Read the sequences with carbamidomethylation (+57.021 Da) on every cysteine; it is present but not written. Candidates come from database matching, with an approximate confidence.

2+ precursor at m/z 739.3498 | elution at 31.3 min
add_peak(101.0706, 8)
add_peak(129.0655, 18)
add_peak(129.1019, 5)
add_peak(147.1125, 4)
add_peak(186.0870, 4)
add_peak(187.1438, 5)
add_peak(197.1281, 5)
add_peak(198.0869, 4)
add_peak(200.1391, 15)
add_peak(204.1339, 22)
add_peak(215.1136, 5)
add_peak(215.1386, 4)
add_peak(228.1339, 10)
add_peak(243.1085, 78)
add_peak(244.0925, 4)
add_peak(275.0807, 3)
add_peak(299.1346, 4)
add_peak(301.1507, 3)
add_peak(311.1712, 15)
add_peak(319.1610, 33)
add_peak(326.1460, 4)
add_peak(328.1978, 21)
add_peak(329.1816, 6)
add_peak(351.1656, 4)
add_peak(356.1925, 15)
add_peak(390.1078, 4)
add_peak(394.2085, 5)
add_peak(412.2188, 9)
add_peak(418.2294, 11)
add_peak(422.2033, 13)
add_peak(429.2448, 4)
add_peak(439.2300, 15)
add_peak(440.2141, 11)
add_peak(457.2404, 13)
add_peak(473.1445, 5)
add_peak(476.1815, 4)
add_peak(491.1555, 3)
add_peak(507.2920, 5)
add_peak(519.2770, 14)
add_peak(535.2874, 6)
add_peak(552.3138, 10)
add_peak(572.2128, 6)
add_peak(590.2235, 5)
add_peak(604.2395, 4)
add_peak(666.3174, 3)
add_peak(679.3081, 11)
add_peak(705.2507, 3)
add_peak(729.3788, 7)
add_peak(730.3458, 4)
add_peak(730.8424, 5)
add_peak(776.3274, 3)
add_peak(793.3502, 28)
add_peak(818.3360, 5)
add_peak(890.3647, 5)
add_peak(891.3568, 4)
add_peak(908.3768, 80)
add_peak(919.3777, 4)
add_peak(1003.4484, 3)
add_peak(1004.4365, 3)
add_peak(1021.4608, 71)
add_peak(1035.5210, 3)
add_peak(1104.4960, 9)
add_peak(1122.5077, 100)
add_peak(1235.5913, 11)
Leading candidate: GADLTIDNCTVNGK
Probability correct: 0.80
Next best: GADLTINDCTVNGK 0.10
Two adjacent residues could be the other way round.
Neutral mass: 1476.685 Da
Explained peaks, taking the likeliest candidate:
| m/z | ion |
|---|---|
| 204.1339 | y2 |
| 129.0655 | b2 |
| 440.2141 | b5-H2O |
| 1104.4960 | y10-NH3 |
| 101.0706 | a2 |
| 730.8424 | precursor-NH3++ |
| 890.3647 | y8-NH3 |
| 129.1019 | y1-H2O |
| 730.3458 | precursor-H2O++ |
| 244.0925 | b3 |
| 147.1125 | y1 |
| 1003.4484 | y9-NH3 |
| 666.3174 | y12-H2O++ |
| 301.1507 | y3-NH3 |

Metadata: The sample is from Prevotella intermedia ATCC 25611 = DSM 20706. Recorded for this sample: strain: ATCC 25611; medium: brain-heart infusion and tryptic soy broth with hemin, vitamin K and cysteine; time: 24 h growth. Peptides were produced with trypsin as the protease. These are HCD spectra acquired on Orbitrap Fusion Lumos.